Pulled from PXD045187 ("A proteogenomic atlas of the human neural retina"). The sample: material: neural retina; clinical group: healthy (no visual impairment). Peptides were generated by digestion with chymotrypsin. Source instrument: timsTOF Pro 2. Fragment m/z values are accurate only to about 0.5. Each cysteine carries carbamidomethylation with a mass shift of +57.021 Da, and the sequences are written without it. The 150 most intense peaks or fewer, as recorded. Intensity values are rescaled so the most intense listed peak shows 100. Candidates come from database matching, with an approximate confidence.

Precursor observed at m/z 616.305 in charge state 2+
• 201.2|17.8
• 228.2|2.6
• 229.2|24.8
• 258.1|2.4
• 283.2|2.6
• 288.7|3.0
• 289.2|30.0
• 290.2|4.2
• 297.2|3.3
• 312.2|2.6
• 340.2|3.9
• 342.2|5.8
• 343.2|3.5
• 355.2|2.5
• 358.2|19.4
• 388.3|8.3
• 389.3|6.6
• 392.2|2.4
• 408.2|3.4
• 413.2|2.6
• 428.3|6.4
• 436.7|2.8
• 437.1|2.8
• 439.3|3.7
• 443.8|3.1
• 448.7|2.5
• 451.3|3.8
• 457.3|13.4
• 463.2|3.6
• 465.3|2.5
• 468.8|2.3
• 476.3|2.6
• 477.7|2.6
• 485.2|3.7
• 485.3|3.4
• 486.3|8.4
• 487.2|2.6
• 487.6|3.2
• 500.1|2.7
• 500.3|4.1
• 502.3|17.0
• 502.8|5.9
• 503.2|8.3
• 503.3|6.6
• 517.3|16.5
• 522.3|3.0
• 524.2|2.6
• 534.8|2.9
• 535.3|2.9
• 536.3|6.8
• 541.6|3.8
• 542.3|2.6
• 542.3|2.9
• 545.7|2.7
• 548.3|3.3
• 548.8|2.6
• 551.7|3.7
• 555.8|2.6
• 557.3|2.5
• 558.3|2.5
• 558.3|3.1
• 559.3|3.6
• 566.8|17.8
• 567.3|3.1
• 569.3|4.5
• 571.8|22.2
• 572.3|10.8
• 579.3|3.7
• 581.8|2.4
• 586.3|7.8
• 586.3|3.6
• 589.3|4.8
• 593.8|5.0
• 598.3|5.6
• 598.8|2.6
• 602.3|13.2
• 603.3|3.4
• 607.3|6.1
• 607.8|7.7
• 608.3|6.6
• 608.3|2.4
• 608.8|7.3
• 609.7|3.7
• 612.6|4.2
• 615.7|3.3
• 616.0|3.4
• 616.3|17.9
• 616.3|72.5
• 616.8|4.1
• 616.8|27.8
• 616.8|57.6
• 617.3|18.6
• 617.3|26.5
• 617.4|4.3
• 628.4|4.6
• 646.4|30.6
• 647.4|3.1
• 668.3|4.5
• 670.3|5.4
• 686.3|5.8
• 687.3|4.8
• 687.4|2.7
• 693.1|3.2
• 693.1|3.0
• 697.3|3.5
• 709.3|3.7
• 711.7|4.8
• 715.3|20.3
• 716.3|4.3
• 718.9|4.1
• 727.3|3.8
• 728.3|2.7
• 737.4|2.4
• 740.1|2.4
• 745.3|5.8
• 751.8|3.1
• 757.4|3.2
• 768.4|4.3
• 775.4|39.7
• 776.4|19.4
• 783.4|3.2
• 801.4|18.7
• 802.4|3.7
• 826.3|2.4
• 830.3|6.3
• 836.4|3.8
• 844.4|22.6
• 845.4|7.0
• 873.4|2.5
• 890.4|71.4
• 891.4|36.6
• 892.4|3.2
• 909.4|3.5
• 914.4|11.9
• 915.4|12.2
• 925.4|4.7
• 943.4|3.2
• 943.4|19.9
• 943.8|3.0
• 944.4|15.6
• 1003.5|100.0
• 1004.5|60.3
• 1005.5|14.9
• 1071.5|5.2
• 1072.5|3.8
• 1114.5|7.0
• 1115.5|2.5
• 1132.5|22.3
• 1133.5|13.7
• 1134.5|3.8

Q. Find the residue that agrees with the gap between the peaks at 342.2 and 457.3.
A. The peaks are 115.1 apart, matching aspartate (D) with residue mass 115.0.

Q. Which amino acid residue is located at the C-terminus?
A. A (alanine).

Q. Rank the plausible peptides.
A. VELDEEEVKAA (almost certain)

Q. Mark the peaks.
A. a2 = 201.2 | b2 = 229.2 | y3 = 289.2 | b3 = 342.2 | y4 = 388.3 | b4-H2O = 439.3 | b4 = 457.3 | y5-NH3 = 500.3 | y9++ = 502.3 | y5 = 517.3 | y10++ = 566.8 | b10++ = 571.8 | b5 = 586.3 | y6-H2O = 628.4 | y6 = 646.4 | y6 isotope = 647.4 | b6-H2O = 697.3 | b6 = 715.3 | b6 isotope = 716.3 | y7-H2O = 757.4 | y7 = 775.4 | y7 isotope = 776.4 | b7-H2O = 826.3 | b7 = 844.4 | b7 isotope = 845.4 | y8 = 890.4 | y8 isotope = 891.4 | a8 = 915.4 | b8-H2O = 925.4 | b8 = 943.4 | y9 = 1003.5 | y9 isotope = 1004.5 | b9 = 1071.5 | b9 isotope = 1072.5 | y10 = 1132.5 | y10 isotope = 1133.5

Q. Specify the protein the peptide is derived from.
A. Bcl-2-like protein 13 (BCL2L13, Q9BXK5), residues 378 to 388.